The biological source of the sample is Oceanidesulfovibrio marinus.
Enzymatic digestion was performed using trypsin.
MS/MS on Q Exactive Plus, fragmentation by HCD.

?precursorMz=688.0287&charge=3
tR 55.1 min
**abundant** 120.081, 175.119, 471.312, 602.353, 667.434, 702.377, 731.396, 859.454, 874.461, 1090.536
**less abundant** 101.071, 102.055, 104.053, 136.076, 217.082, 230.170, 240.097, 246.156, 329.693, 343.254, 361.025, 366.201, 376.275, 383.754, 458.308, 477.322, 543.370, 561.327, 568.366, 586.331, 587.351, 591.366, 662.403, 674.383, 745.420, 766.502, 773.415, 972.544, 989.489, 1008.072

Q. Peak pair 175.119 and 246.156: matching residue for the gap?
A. The gap amounts to 71.037; the matching residue is alanine (A) at residue mass 71.037.

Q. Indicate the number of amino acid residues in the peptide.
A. 17 amino acid residues.

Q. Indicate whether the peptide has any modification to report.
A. Yes, record a TMT 6/10/11-plex tag on the N-terminus.

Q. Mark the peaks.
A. 101.071: imm. Q | 102.055: imm. E | 104.053: imm. M | 175.119: y1 | 217.082: int(TD) | 230.170: tag ion | 246.156: y2 | 458.308: y4 | 471.312: b3 | 587.351: y5 | 602.353: b4 | 674.383: y6 | 731.396: b5 | 745.420: y7 | 859.454: b6 | 874.461: y8 | 972.544: b7 | 989.489: y9 | 1090.536: y10

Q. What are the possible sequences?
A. (+229.16)-GAIMEQITDEASELVAR (confidence 99%)

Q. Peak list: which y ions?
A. y1, y2, y4, y5, y6, y7, y8, y9 and y10.

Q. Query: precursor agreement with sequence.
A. Calc. m/z 688.0278, error +1.3 ppm.